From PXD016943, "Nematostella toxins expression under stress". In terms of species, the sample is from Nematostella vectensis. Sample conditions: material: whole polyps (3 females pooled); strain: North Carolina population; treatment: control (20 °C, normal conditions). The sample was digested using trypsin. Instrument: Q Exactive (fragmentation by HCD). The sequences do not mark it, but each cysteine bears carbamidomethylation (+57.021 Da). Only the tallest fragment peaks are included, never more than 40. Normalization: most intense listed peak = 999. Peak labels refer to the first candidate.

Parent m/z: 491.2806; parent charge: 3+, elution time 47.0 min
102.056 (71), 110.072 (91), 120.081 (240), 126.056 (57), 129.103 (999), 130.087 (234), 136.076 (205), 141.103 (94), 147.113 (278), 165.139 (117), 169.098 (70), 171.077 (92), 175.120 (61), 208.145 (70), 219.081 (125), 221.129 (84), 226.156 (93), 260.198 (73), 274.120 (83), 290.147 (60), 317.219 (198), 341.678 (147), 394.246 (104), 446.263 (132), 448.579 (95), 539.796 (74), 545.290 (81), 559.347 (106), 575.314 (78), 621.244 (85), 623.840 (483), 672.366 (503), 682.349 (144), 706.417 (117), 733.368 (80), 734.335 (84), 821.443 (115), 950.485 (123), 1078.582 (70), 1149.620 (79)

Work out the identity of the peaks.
{"129.10": "y1-H2O", "672.37": "y12^2", "623.84": "y11^2", "147.11": "y1", "120.08": "imm F", "130.09": "y1-NH3", "317.22": "y3", "446.26": "y4", "950.49": "y8", "706.42": "y6", "821.44": "y7", "559.35": "y5", "394.25": "b4", "448.58": "y12^3", "141.10": "PA-CO internal", "226.16": "b2", "1149.62": "y10", "575.31": "y10^2", "539.80": "y9^2", "260.20": "y2", "102.06": "imm E", "208.15": "b2-H2O", "1078.58": "y9", "169.10": "PA internal"}

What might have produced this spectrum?
KPPAKEDFLEGLK (confidence 0.99)